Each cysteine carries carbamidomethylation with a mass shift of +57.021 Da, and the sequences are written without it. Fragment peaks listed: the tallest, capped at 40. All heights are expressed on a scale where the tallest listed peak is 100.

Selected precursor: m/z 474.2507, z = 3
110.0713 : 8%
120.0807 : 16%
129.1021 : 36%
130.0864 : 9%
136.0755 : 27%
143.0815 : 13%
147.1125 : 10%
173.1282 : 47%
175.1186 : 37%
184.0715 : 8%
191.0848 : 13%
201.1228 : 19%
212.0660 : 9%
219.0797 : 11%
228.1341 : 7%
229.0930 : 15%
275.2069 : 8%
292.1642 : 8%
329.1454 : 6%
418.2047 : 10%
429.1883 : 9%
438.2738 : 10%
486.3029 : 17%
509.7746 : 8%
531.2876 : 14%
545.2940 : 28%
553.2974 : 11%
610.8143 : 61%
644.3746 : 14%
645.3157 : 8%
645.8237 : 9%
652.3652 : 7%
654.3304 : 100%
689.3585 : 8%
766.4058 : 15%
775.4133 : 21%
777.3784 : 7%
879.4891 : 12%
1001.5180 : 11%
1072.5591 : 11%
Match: LSMASRMLINER (99%)
Modifications: none
Chemical formula: C58H105N19O18S2
Calculated monoisotopic mass: 1419.7326 Da
Precursor error: -1.7 ppm
Explained intensity: 61%
Bonds covered: 9 of 11
Annotated peaks:
654.3304,y11^2+
610.8143,y10^2+
173.1282,a2
175.1186,y1
545.2940,y9^2+
775.4133,y6
201.1228,b2
644.3746,y5
531.2876,y4
191.0848,int. SM-CO
1072.5591,y9-NH3
1001.5180,y8-NH3
219.0797,int. SM
418.2047,y3
645.8237,y11-NH3^2+
509.7746,y8^2+
228.1341,int. IN
777.3784,b7

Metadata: Experimental condition: run type: standard. Fragmented by HCD. These are synthetic peptides, not a digest.